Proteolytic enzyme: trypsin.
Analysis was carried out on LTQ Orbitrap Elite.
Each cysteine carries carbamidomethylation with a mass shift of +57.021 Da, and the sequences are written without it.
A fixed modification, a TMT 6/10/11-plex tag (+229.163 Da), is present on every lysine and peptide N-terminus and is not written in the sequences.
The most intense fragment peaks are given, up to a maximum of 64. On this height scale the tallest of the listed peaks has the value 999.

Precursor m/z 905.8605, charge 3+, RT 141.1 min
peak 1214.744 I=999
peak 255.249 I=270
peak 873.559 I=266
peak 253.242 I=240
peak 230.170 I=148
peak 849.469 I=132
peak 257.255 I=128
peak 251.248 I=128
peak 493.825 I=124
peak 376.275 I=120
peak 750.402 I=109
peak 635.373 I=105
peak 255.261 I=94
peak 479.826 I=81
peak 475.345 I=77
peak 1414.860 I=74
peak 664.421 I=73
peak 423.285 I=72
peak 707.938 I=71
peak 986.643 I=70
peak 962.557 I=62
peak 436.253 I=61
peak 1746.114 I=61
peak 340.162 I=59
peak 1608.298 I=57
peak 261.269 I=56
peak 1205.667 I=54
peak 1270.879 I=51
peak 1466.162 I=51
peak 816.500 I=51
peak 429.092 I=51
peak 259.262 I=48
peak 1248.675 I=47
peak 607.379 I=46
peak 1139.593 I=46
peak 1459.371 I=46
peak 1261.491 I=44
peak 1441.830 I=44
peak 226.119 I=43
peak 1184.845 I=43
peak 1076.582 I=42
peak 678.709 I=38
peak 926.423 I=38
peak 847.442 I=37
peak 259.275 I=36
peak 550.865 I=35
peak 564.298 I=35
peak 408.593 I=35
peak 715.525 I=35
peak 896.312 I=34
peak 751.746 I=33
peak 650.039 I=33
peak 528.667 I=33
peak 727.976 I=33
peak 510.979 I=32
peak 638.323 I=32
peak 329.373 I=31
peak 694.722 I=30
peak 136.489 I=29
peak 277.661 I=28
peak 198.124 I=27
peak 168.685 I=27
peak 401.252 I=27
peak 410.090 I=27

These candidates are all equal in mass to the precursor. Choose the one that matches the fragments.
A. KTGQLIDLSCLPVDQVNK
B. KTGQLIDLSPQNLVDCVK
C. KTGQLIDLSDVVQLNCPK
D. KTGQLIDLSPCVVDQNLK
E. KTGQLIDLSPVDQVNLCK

KTGQLIDLSPQNLVDCVK, choice B. Matched ions (b and y): 8 for A, 14 for B, 8 for C, 8 for D and 8 for E.

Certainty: firm
Ion assignments:
198.124	internal PQ-CO
226.119	internal PQ
230.170	whole tag
340.162	internal PQN
376.275	y1
475.345	y2
493.825	b5(2+)
635.373	y3
664.421	b8(2+)
707.938	b9(2+)
750.402	y4
849.469	y5
873.559	b4
962.557	y6
986.643	b5
1076.582	y7
1214.744	b7
1414.860	b9